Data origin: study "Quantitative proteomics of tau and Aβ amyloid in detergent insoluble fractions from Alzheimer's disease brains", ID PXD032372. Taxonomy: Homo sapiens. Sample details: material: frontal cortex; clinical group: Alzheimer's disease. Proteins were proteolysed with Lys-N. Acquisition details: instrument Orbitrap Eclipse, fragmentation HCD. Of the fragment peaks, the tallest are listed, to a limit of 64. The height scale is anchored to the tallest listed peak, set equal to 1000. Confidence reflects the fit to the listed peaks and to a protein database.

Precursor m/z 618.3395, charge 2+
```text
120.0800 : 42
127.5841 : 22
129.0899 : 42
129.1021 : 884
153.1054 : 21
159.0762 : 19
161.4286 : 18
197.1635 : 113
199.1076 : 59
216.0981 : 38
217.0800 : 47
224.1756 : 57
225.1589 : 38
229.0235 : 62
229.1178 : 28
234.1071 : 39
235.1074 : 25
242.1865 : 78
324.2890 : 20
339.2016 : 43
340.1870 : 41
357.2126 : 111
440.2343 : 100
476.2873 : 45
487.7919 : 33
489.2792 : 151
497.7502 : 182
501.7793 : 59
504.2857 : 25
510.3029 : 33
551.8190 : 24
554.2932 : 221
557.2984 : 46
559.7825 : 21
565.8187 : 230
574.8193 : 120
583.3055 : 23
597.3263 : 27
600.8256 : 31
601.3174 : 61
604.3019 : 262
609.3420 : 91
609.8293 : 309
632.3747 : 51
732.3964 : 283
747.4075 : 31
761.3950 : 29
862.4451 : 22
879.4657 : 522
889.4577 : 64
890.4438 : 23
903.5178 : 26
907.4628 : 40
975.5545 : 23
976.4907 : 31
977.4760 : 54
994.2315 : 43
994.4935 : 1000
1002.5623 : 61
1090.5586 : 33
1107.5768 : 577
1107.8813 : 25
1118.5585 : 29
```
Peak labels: 234.11 [y2]; 489.28 [y4]; 604.30 [y5]; 732.40 [y6]; 879.47 [y7]; 440.23 [y7^2]; 994.49 [y8]; 497.75 [y8^2]; 1107.58 [y9]; 554.29 [y9^2]; 242.19 [b2]; 357.21 [b3]; 504.29 [b4]; 632.37 [b5]; 747.41 [b6]; 903.52 [b7]; 1002.56 [b8]; 565.82 [b9^2]; 216.10 [y2-18]; 217.08 [y2-17]; 862.45 [y7-17]; 976.49 [y8-18]; 977.48 [y8-17]; 1090.56 [y9-17]; 224.18 [b2-18]; 225.16 [b2-17]; 339.20 [b3-18]; 340.19 [b3-17]; 557.30 [b9-17^2]; 476.29 [a4]; 609.34 [p-18^2]; 609.83 [p-17^2]; 229.12 [internal LD]; 120.08 [immonium F]
Candidate sequences:
* KLDFKDRVQS, very high, 99%
Elemental formula: C54H90N16O17
Theoretical neutral mass: 1234.6670 Da
Mass error: -2.1 ppm
Share of listed intensity explained: 71%
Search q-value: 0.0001
Source protein: Microtubule-associated protein tau (MAPT, P10636)
Location: 660-669
Species: Homo sapiens